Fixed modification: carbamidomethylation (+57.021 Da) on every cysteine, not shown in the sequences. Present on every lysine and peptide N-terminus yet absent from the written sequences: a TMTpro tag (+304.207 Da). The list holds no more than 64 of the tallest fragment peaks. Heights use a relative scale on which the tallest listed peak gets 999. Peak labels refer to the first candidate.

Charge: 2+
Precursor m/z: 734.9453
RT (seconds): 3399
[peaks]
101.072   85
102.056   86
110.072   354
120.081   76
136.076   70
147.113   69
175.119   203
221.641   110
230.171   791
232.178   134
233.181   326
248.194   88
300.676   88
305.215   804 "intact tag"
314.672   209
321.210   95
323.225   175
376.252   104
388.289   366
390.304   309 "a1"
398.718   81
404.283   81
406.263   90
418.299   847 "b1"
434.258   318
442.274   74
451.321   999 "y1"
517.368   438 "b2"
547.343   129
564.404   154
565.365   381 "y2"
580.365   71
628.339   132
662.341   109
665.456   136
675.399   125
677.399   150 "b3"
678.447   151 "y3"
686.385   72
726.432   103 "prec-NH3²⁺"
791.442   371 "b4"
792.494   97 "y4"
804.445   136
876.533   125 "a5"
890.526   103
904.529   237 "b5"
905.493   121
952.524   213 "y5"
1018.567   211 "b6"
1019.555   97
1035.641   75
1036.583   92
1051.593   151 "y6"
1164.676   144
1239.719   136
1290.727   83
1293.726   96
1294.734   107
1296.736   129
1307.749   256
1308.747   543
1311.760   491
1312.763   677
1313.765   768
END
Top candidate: LVCNINK
ID confidence: confident, 99%
Modified residues: only the fixed ones
Chemical formula: C52[13C]14H115N13[15N]4O17S
Calculated monoisotopic mass: 1467.8729 Da
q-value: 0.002
Taxon: Homo sapiens
Observed mass: 1467.876 Da

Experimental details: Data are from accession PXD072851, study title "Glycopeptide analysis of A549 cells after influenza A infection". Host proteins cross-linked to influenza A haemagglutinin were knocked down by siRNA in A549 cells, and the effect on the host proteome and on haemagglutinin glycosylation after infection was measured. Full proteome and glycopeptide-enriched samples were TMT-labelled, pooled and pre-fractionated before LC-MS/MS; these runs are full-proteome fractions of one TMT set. The sample: organism: Homo sapiens; influenza A virus; strain: A549; material: cells; fraction: F13. The digesting enzyme was trypsin. MS/MS fragmentation: HCD.